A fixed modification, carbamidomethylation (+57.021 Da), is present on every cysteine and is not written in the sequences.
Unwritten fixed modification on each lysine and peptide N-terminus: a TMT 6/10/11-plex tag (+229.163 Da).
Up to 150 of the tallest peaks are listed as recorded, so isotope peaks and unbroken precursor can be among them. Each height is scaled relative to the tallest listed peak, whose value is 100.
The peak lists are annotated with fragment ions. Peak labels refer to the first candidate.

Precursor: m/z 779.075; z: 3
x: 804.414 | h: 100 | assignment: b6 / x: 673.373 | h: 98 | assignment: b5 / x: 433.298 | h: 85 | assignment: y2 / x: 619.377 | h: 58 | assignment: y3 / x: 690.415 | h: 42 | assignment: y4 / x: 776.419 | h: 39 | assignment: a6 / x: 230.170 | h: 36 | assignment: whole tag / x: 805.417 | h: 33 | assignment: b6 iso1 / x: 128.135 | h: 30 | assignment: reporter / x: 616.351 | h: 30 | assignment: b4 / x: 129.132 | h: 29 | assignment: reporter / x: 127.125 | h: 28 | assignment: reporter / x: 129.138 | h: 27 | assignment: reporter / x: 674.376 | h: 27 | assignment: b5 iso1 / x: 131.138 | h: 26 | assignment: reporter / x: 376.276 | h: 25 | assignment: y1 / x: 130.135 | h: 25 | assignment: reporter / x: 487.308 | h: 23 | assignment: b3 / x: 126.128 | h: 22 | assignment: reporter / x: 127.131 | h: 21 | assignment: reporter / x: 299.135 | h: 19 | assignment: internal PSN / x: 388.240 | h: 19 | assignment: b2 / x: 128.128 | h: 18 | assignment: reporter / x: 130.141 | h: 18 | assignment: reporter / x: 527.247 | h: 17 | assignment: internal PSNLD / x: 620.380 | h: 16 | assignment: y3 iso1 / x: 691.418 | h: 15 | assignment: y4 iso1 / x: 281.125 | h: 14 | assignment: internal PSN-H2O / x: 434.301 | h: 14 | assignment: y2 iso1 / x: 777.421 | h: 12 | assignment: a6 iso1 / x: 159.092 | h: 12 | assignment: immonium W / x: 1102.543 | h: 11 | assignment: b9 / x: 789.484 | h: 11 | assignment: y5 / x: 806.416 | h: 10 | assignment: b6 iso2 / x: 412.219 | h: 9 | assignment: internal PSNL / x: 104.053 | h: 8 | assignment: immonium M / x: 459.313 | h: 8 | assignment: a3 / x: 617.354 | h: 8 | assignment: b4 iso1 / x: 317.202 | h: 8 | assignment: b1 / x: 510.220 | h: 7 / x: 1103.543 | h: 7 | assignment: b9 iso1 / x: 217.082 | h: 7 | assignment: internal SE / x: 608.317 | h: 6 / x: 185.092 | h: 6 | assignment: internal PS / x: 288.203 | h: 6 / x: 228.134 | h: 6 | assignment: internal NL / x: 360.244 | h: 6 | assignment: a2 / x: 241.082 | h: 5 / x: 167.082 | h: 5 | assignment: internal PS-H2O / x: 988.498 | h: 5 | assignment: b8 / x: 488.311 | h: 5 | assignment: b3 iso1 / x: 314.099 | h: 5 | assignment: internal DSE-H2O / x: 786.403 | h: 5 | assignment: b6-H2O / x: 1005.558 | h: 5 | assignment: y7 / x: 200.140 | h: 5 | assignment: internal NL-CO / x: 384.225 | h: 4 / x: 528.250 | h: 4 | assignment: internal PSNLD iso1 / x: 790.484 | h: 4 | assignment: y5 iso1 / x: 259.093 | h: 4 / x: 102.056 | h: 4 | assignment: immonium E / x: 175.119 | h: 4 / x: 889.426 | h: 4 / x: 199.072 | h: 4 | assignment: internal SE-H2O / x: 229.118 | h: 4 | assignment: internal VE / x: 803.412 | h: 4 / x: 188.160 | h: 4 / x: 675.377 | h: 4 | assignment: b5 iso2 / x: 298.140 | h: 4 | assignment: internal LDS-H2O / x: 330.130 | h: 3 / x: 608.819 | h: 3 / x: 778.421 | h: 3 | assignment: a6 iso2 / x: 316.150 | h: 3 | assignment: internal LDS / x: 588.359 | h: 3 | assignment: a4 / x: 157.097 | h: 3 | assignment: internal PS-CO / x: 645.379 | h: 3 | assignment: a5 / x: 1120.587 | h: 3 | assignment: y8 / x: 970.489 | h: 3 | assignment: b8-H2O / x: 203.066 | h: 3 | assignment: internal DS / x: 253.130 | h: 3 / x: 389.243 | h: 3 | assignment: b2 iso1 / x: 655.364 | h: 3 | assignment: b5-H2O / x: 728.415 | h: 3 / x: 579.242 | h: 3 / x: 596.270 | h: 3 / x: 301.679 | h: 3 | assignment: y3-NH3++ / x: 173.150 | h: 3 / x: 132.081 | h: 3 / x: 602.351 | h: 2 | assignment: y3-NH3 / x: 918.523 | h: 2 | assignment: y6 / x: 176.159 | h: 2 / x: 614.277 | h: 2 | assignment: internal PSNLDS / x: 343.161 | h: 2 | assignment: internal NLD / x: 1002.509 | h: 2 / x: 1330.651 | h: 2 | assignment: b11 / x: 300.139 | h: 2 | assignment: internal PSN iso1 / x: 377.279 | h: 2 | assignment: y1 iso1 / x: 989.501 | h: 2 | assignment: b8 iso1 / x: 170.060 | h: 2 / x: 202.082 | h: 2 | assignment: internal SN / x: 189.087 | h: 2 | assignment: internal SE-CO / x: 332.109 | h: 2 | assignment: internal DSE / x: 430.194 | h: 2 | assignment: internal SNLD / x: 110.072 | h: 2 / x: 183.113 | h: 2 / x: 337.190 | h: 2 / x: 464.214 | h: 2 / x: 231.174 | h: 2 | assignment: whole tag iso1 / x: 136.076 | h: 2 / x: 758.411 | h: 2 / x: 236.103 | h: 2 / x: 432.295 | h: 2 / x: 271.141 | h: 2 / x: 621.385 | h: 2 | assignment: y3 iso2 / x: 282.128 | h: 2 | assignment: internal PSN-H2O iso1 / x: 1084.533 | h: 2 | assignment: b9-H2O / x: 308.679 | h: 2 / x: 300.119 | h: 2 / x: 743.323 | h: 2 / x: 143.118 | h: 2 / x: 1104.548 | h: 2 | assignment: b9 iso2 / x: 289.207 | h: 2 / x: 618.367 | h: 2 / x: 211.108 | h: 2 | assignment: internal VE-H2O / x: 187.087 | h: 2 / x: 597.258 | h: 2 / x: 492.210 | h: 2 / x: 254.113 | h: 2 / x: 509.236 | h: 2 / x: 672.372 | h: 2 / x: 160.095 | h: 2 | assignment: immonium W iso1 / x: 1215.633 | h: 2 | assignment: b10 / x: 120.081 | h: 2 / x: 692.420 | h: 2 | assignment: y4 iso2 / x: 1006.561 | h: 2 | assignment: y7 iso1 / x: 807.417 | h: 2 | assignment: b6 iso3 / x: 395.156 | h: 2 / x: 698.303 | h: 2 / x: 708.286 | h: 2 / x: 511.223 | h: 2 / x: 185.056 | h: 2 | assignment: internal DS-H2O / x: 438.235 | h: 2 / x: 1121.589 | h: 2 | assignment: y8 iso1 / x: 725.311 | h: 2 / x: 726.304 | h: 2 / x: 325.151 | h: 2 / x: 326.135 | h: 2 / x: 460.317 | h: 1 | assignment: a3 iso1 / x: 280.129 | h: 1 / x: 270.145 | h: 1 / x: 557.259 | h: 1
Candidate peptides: {"SAVEGMPSNLDSEVAWGK": "99%"}
Modifications: only the fixed ones
Share of listed intensity explained: 90%
Backbone bonds with an ion: 16 of 17
From protein: Dystrophin (Dmd, P11531)
Protein positions: 1600-1617
Order not fixed by the main ion series: P7-S8

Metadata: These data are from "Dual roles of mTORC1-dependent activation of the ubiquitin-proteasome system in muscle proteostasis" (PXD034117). Biological source: Mus musculus. Recorded for this sample: material: skeletal muscle. The digestion used trypsin. The spectra were recorded on Q Exactive HF.